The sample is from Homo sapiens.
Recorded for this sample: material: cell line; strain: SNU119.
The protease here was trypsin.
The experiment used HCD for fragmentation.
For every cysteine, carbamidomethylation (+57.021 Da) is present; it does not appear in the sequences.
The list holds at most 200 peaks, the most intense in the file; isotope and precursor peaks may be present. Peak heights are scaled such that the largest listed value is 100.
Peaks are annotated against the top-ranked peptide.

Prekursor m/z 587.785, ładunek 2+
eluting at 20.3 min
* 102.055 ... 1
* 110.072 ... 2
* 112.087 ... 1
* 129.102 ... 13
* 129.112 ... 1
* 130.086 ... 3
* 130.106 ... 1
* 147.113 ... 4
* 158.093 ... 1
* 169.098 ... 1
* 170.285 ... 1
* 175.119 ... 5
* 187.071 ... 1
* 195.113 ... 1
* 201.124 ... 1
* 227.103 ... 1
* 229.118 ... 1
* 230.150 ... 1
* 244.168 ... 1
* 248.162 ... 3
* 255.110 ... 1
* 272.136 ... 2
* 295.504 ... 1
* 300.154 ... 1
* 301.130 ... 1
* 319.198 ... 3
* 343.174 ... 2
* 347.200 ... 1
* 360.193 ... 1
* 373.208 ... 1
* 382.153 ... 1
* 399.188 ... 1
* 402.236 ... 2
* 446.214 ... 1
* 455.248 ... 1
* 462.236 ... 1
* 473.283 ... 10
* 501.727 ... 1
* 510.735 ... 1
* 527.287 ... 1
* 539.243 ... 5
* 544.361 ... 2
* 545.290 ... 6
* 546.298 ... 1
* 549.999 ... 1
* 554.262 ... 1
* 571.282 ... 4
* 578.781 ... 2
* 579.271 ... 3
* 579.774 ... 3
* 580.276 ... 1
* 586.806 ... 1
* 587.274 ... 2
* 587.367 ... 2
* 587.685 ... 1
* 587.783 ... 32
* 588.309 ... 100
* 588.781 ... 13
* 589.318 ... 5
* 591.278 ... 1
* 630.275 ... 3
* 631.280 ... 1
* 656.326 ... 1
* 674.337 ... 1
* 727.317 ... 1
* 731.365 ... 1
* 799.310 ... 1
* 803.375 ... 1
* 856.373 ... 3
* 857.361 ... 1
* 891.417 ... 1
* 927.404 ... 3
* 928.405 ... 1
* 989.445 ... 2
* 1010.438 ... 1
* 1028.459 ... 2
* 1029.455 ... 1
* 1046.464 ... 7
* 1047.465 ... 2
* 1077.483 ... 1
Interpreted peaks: 147.113 -> y1 +K, 248.162 -> y2 +T, 319.198 -> y3 +A, 545.290 -> y5 +PE, 674.337 -> y6 +E, 803.375 -> y7 +E, 989.445 -> y9 +GE, 1046.464 -> y10 +G, 630.275 -> b6, 727.317 -> b7 +P, 856.373 -> b8 +E, 927.404 -> b9 +A, 1028.459 -> b10 +T, 129.102 -> y1-H2O, 130.086 -> y1-NH3, 230.150 -> y2-H2O, 527.287 -> y5-H2O, 656.326 -> y6-H2O, 169.098 -> b2-NH3, 1010.438 -> b10-H2O, 578.781 -> prec-H2O++, 579.271 -> prec-NH3++, 587.783 -> prec++, 187.071 -> GE internal, 227.103 -> EP internal, 399.188 -> PEAT internal, 102.055 -> imm. E, 130.106 -> y1-H2O 13C, 546.298 -> y5 13C, 579.774 -> prec-NH3++ 13C, 580.276 -> prec-NH3++ 13C2, 631.280 -> b6 13C, 928.405 -> b9 13C, 1029.455 -> b10 13C, 1047.465 -> y10 13C
Candidate peptides:
#1 KGGEEEPEATK (almost certain, 99%)
Chemical formula: C48H79N13O21; Monoisotopic mass: 1173.5513 Da; Share of listed intensity explained: 37%; Bonds covered: 9 of 10; Protein match: Paralemmin-3 (PALM3, A6NDB9); Residues: 491-501; Observed mass: 1173.555 Da; Order taken from the database: G3-E4